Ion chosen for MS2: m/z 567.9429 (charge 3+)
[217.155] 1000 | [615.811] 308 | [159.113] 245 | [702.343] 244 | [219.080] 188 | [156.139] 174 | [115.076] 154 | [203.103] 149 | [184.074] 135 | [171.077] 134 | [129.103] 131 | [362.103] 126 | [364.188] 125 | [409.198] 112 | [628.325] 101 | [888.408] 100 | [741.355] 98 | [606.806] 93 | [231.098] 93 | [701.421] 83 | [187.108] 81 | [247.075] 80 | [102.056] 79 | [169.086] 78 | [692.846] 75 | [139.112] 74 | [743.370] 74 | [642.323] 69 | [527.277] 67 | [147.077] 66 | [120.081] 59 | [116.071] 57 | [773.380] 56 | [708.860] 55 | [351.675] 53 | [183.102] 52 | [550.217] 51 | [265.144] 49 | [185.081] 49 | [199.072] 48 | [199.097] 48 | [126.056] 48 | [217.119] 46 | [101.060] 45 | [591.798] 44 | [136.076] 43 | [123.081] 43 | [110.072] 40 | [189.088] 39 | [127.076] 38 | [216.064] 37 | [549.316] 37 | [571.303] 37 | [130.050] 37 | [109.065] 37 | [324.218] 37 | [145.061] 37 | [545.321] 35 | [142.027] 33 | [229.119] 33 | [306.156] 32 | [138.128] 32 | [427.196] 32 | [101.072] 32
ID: ESTENAPRTRLEDPS
Certainty: strong
Molecular formula: C68H112N22O29; Monoisotopic mass: 1700.7966 Da; Precursor mass error: +6.1 ppm; Share of listed intensity explained: 13%; Bond coverage: 5 of 14; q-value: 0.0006; Protein match: Pro-neuropeptide Y (Npy, P57774); Location: 81-95; Measured neutral mass: 1700.807 Da; Order not shown by the fragments: E1-S2, T3-N5, A6-L11, P14-S15
Assignments:
a1: 102.06
a2: 189.09
b2-18: 199.07
y2: 203.10
y9-17^2: 527.28
y10^2: 571.30
b11^2: 628.33
b12^2: 692.85
b13-18^2: 741.36
y13^2: 743.37

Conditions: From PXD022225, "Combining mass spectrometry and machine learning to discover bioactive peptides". The sample analysed here came from Mus musculus. Sample details: material: brain; strain: C57BL/KS; genotype: Lepr db/+; health: lean control; time: age 15 weeks. Peptides analyzed as is, no protease digest. Which fragmentation method? HCD.